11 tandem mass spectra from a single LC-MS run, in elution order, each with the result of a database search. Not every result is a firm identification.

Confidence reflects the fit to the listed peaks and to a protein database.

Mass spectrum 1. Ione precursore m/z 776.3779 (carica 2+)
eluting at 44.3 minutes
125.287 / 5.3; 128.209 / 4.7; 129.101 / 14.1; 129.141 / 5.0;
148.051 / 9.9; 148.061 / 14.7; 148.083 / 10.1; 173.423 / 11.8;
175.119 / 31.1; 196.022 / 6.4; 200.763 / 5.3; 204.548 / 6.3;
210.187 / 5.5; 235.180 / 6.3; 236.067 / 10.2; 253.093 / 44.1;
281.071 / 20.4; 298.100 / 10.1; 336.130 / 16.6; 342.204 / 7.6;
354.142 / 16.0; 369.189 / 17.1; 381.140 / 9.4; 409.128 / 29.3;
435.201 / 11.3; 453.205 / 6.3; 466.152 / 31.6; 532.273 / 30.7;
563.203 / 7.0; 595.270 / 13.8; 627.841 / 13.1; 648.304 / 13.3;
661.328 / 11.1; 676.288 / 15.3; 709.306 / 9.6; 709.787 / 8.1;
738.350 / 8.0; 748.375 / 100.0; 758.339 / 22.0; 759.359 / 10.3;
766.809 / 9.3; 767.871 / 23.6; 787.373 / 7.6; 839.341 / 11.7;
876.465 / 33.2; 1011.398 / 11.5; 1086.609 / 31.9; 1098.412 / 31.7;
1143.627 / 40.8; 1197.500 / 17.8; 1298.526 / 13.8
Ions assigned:
175.12  y1 +R
748.38  y6
876.47  y7 +K
1086.61  y9 +PI
1143.63  y10 +G
281.07  b2 +C[Pyro-carbamidomethyl]H
409.13  b3 +Q
466.15  b4 +G
563.20  b5 +P
676.29  b6 +I
767.87  prec-NH3++
Top hit: C[Pyro-carbamidomethyl]HQGPIKPYQQGR
ID confidence: medium, 75%

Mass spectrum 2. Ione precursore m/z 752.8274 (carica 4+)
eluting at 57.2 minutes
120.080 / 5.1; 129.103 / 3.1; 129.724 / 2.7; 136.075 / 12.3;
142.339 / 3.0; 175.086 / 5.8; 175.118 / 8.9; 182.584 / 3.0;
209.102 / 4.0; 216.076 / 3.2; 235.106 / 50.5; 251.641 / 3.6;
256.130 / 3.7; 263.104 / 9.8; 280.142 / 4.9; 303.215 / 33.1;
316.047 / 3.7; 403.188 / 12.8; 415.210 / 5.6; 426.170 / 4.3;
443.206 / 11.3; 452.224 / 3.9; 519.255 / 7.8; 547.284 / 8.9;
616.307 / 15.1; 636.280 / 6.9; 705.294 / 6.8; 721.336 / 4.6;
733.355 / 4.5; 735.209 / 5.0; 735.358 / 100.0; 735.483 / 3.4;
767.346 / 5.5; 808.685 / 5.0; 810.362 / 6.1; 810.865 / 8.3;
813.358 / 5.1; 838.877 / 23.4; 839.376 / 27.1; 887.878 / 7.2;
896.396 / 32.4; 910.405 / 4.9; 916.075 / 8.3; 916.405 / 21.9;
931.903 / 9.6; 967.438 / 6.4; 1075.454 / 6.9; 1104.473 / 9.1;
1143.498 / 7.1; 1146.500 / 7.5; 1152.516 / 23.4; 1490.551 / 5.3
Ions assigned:
175.12  y1 +R
303.22  y2 +K
547.28  y4 +ED
733.36  y6 +AD
767.35  y13++
810.87  y14++ +S
839.38  y15++ +G
896.40  y16++ +N
931.90  y17++ +A
967.44  y18++ +A
1152.52  y22++
916.08  y26+++
263.10  b2 +DF
426.17  b3 +Y
705.29  b6 +AAH
1075.45  b10
1146.50  b11 +A
887.88  y16-NH3++
1143.50  y22-H2O++
235.11  a2
256.13  int PSA
280.14  int AAH
443.21  int YAAH
120.08  F immonium
136.08  Y immonium
916.41  y26+++ iso1
Top hit: DFYAAHPSADAANGSN[Deamidated]EDRGEVADEDKR
ID confidence: medium, 70%
Other possibilities: DFYAAHPSADAAN[Deamidated]GSNEDRGEVADEDKR [very low, 10%]
Too few site-determining ions to place the modification firmly.

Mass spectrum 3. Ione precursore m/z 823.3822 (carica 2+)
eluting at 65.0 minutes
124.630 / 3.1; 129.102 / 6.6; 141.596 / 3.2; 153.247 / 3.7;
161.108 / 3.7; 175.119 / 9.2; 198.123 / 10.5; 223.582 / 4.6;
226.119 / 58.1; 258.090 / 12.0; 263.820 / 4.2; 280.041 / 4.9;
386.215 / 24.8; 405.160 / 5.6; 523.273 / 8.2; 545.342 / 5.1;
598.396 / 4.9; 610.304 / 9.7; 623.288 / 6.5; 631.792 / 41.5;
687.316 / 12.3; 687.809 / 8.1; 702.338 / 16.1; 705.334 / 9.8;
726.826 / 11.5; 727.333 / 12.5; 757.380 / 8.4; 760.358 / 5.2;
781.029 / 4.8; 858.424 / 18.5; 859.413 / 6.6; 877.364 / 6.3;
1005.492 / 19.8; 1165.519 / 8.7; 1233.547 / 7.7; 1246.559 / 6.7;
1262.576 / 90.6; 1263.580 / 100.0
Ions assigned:
175.12  y1 +R
386.22  y3 +PN
523.27  y4 +H
610.30  y5 +S
757.38  y6 +F
858.42  y7 +T
1005.49  y8 +F
1165.52  y9 +C[Carbamidomethyl]
1262.58  y10 +P
631.79  y10++
687.32  y11-NH3++
198.12  int PQ-CO
226.12  int PQ
258.09  int PC[Carbamidomethyl]
405.16  int PC[Carbamidomethyl]F
1263.58  y10 iso1
Top hit: SAPQPC[Carbamidomethyl]FTFSHPNR
ID confidence: high, 99%
Cleavages seen: 9 of 13; Cleavage: one end was not made by the enzyme

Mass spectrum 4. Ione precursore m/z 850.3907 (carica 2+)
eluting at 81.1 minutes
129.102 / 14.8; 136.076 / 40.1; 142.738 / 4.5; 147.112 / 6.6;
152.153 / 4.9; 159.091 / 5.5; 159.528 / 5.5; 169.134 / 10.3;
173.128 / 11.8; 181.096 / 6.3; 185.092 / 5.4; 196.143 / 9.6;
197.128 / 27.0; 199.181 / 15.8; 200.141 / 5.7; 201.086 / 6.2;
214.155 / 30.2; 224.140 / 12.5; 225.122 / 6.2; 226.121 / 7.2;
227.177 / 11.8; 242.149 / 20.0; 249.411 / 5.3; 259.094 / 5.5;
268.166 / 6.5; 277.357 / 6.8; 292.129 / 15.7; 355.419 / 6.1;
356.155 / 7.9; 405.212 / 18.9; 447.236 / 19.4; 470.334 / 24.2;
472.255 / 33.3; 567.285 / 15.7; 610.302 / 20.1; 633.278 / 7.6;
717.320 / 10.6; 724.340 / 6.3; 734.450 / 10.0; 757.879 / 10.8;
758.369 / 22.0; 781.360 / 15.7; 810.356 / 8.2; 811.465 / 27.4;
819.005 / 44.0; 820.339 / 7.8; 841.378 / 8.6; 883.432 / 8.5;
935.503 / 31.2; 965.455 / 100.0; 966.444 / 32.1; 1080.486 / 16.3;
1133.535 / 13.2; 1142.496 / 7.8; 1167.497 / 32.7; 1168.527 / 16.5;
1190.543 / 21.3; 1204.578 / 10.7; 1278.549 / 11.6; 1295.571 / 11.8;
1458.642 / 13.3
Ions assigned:
147.11  y1 +K
447.24  y4 +GGW
610.30  y5 +Y
724.34  y6 +N
781.36  y7 +G
965.46  y9 +PS
1080.49  y10 +D
1167.50  y11 +S
1295.57  y12 +Q
1458.64  y13 +Y
242.15  b2 +QL
405.21  b3 +Y
129.10  y1-H2O
1278.55  y12-NH3
224.14  b2-H2O
225.12  b2-NH3
717.32  b6-H2O
214.16  a2
841.38  prec-H2O++
185.09  int PS
292.13  int YQ
356.16  int PSGN
136.08  Y immonium
159.09  W immonium
Top hit: QLYQSDPSGNYGGWK
ID confidence: high, 99%
Cleavages seen: 10 of 14; Cleavage: one end was not made by the enzyme

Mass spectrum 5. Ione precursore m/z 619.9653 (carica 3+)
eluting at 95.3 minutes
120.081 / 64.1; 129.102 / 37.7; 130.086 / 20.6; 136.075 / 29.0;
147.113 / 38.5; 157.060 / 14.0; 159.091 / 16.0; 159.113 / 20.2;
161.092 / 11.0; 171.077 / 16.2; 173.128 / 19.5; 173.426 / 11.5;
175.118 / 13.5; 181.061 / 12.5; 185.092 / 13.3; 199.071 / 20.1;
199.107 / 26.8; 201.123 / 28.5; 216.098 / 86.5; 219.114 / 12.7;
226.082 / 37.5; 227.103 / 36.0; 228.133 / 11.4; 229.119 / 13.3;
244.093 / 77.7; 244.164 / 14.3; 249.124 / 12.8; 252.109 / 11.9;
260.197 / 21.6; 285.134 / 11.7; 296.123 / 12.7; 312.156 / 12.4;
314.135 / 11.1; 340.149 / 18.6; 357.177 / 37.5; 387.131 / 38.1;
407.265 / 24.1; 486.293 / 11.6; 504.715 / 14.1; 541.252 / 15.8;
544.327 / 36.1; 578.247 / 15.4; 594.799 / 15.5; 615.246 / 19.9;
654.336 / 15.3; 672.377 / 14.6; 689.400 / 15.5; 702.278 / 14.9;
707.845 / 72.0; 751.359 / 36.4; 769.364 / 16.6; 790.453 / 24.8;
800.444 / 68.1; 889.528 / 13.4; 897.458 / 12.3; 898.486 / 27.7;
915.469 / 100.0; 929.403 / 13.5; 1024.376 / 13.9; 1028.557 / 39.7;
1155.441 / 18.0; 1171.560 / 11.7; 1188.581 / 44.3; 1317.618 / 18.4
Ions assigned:
147.11  y1 +K
260.20  y2 +L
407.27  y3 +F
544.33  y4 +H
672.38  y5 +Q
800.44  y7 +GA
915.47  y8 +D
1028.56  y9 +L
1188.58  y10 +C[Carbamidomethyl]
594.80  y10++
1317.62  y11 +E
707.85  y12++ +P
751.36  y13++ +S
244.09  b2 +NE
357.18  b3 +L
541.25  b5 +SP
129.10  y1-H2O
130.09  y1-NH3
897.46  y8-H2O
1171.56  y10-NH3
226.08  b2-H2O
340.15  b3-NH3
216.10  a2
173.13  int LS-CO
185.09  int SP
199.11  int PE-CO
201.12  int LS
227.10  int PE
229.12  int LD
285.13  int HF
296.12  int SPE-H2O
314.14  int SPE
387.13  int PEC[Carbamidomethyl]
615.25  int PEC[Carbamidomethyl]LD
120.08  F immonium
Top hit: NELSPEC[Carbamidomethyl]LDGAQHFLK
ID confidence: high, 99%
Cleavages seen: 13 of 15; Cleavage: one end was not made by the enzyme

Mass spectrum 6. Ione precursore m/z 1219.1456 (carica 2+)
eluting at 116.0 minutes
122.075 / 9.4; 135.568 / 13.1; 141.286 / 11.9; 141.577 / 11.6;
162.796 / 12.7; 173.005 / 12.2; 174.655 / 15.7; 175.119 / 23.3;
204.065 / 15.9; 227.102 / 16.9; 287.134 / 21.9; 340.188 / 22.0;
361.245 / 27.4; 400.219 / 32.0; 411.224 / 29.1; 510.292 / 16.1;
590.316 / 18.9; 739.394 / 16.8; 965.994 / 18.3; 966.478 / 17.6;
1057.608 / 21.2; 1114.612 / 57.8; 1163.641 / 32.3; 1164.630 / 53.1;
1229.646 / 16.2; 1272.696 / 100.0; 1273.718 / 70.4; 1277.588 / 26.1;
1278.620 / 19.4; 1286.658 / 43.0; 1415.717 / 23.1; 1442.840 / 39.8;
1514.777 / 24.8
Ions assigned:
361.25  y3 +LTK
1057.61  y10
1114.61  y11 +G
1229.65  y12 +N[Deamidated]
1286.66  y13 +G
1415.72  y14 +E
1514.78  y15 +V
739.39  b8
287.13  int TGGA
340.19  int PEL
411.22  int APEL
510.29  int PELAV
Top hit: IITGGAPELAVEGN[Deamidated]GPVESNAVLTK
ID confidence: fairly high, 90%
Cleavages seen: 8 of 24

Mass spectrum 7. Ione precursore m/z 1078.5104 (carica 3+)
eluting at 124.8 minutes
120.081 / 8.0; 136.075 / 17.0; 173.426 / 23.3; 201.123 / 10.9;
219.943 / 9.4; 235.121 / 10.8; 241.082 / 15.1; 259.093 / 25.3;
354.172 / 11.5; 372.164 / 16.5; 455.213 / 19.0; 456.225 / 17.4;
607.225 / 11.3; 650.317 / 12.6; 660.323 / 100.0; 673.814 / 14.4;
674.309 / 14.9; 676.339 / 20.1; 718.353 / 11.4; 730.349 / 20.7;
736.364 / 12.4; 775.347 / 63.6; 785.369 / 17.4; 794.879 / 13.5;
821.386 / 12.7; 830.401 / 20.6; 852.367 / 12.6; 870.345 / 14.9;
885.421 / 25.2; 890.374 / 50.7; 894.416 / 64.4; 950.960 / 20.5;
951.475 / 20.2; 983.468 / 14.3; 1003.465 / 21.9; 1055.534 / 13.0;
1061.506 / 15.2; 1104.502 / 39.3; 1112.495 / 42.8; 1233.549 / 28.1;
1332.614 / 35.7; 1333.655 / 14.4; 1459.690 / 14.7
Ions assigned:
456.23  y4
660.32  y6 +GF
775.35  y7 +N[Deamidated]
890.37  y8 +D
1003.47  y9 +I
1104.50  y10 +T
1233.55  y11 +E
1332.61  y12 +V
259.09  b2 +EE
1112.50  b9
673.81  b11++ +PH
1459.69  b12 +L
730.35  b12++
894.42  b15++ +QAE
950.96  b16++ +I
241.08  b2-H2O
455.21  b4-H2O
852.37  b7-H2O
785.37  b13-H2O++
821.39  b14-NH3++
885.42  b15-H2O++
235.12  int PH
676.34  int PHLQAE
120.08  F immonium
Top hit: EEITMEHLEPHLQAEIVETIDN[Deamidated]GFGHSR isolated at M+1
ID confidence: fairly high, 90%
Cleavages seen: 13 of 27

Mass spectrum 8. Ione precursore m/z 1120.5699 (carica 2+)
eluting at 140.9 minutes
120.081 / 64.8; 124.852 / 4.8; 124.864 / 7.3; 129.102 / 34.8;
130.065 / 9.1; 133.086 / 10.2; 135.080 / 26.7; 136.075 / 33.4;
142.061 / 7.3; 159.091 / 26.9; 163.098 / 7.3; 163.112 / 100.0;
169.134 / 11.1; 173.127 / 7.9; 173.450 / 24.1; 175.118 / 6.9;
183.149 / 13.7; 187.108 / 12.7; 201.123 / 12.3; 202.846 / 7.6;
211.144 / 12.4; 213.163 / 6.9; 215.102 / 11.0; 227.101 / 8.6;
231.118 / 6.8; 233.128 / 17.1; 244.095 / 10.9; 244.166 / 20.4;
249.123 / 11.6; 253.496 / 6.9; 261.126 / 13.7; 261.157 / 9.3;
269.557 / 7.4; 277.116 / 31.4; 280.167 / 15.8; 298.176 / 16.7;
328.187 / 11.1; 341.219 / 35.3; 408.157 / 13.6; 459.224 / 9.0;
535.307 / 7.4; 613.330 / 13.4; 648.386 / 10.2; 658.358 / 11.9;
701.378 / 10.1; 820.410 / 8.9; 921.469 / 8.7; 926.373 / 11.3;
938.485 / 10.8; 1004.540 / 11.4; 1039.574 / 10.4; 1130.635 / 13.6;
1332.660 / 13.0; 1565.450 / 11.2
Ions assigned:
244.17  y2 +PK
341.22  y3 +P
535.31  y5 +GH
648.39  y6 +L
1004.54  y9 +LQD
277.12  b2 +FE
408.16  b3 +M
129.10  y1-H2O
249.12  a2
328.19  int VLD
459.22  int MVLD
120.08  F immonium
Top hit: FEMVLDLMQQLQDLGHPPK isolated at M+1
ID confidence: fairly high, 90%
Cleavages seen: 7 of 18

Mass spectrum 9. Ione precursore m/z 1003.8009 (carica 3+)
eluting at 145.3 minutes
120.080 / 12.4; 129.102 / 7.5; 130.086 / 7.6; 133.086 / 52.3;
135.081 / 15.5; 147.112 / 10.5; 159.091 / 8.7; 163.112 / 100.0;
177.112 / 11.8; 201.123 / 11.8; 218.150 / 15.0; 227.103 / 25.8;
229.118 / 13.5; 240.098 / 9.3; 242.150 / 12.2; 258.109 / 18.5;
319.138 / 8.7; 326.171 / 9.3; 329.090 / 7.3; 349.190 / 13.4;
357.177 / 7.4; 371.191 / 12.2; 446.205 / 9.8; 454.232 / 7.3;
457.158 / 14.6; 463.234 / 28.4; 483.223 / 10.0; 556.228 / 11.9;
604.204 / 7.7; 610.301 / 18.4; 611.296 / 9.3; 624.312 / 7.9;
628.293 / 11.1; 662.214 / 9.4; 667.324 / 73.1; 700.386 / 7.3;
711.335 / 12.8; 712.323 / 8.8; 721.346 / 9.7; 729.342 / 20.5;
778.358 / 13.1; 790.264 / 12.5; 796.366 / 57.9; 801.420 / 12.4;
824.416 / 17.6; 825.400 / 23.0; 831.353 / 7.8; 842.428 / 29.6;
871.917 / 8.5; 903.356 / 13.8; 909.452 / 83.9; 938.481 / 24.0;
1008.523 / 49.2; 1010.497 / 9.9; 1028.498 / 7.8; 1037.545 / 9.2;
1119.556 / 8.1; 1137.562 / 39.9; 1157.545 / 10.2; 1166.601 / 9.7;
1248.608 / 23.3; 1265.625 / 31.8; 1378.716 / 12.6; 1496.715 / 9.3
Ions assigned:
147.11  y1 +K
218.15  y2 +A
349.19  y3 +M
463.23  y4 +N
610.30  y5 +F
667.32  y6 +G
796.37  y7 +E
909.45  y8 +L
1008.52  y9 +V
1137.56  y10 +E
1265.63  y11 +Q
1378.72  y12 +L
229.12  b2 +LD
628.29  b6
729.34  b7 +T
842.43  b8 +L
1028.50  b10 +GE
1157.55  b11 +E
129.10  y1-H2O
130.09  y1-NH3
446.21  y4-NH3
778.36  y7-H2O
1119.56  y10-H2O
1248.61  y11-NH3
624.31  y11-H2O++
711.34  b7-H2O
712.32  b7-NH3
824.42  b8-H2O
825.40  b8-NH3
201.12  a2
240.10  int EQ-H2O
242.15  int QL
258.11  int EQ
319.14  int GFN
357.18  int QEV
371.19  int EQL
120.08  F immonium
Top hit: LDLN[Deamidated]GNTLGEEGC[Carbamidomethyl]EQLQEVLEGFNMAK
ID confidence: fairly high, 85%
Other possibilities: LDLNGN[Deamidated]TLGEEGC[Carbamidomethyl]EQLQEVLEGFNMAK [very low, 10%]
Too few site-determining ions to place the modification firmly.
Cleavages seen: 18 of 26

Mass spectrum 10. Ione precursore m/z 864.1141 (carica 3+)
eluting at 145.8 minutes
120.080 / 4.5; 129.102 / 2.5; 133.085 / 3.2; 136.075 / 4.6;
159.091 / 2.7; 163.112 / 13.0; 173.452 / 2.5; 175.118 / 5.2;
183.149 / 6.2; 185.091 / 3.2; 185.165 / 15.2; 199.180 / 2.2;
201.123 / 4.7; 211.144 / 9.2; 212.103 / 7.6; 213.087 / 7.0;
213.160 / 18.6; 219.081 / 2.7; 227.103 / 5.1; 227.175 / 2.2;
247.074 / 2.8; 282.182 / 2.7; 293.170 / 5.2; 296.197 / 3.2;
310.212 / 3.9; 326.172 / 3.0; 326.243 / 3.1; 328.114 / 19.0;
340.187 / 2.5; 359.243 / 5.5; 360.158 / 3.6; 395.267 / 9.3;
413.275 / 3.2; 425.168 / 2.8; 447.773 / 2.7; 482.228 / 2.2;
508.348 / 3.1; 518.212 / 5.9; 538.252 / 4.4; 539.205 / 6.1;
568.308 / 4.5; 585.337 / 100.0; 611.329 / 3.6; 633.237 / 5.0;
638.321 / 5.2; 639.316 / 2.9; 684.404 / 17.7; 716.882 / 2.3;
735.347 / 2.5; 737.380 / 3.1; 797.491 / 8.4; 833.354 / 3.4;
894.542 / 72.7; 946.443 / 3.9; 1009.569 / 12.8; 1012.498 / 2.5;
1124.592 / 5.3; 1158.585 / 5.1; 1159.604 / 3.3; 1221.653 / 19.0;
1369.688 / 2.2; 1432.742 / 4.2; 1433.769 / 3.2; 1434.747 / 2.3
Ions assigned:
638.32  y6
737.38  y7 +V
211.14  b2 +IP
585.34  b5 +LFN
129.10  y1-H2O
568.31  b5-NH3
183.15  a2
120.08  F immonium
Top hit: IPLFNTDVDNLEGKTPPVFASEGK isolated at M+2
ID confidence: very low, 30%

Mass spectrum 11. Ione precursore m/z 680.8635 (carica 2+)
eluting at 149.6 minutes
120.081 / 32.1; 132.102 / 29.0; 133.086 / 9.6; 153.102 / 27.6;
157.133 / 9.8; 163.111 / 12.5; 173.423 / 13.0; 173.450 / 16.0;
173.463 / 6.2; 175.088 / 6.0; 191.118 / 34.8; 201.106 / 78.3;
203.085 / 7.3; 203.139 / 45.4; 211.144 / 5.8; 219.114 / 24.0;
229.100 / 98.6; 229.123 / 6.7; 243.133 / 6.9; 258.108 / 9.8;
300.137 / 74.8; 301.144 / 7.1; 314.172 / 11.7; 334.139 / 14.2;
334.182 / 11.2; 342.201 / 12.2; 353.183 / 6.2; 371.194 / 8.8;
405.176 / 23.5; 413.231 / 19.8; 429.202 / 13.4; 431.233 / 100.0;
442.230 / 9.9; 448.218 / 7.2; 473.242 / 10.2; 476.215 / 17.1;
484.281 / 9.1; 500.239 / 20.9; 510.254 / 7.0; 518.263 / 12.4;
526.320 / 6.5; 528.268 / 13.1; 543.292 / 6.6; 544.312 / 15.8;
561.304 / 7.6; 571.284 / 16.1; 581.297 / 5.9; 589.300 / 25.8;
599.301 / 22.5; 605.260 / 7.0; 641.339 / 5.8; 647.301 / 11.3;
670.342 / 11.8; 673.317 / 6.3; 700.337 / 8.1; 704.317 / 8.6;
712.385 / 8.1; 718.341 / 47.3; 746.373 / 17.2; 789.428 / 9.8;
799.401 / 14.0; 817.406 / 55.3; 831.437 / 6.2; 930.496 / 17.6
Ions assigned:
132.10  y1 +L
203.14  y2 +A
334.18  y3 +M
431.23  y4 +P
544.31  y5 +I
219.11  b2 +AF
405.18  b4 +AD
476.22  b5 +A
589.30  b6 +L
718.34  b7 +E
817.41  b8 +V
930.50  b9 +I
201.11  b2-H2O
571.28  b6-H2O
700.34  b7-H2O
799.40  b8-H2O
191.12  a2
448.22  a5
561.30  a6
175.09  int MA-CO
203.09  int MA
211.14  int IP
229.10  int PM
243.13  int LE
258.11  int ADA
300.14  int PMA
314.17  int ALE
334.14  int FAD
342.20  int LEV
371.19  int ADAL
429.20  int DALE
120.08  F immonium
Top hit: AFADALEVIPMAL
ID confidence: high, 99%
Cleavages seen: 10 of 12; Cleavage: one end was not made by the enzyme

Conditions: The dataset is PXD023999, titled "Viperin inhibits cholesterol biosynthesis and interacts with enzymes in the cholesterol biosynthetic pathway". Sample species: Homo sapiens. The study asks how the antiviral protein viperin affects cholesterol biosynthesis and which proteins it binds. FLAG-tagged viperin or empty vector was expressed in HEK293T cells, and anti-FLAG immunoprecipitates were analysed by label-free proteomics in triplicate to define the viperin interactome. The digestion used trypsin. Spectra from Orbitrap Fusion, fragmentation method HCD.